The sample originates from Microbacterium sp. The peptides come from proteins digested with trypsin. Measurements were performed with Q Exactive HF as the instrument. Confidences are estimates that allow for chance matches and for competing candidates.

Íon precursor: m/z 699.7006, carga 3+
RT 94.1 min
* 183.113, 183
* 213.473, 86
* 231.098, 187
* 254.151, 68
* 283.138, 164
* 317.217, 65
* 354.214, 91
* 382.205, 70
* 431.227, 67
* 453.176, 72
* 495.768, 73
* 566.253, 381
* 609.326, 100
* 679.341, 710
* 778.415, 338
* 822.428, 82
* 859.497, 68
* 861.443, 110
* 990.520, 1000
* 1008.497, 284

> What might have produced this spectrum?
  HAEDLLVTEVPANVYEGLK (99%)

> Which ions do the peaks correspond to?
990.520: y(9)
679.341: b(6)
566.253: b(5)
778.415: b(7)
1008.497: b(9)
231.098: int TE
283.138: int PAN
861.443: b(8)-H2O
609.326: y(5)
822.428: y(7)
495.768: y(9)++
453.176: b(4)
382.205: int VPAN
431.227: b(8)-H2O++
317.217: y(3)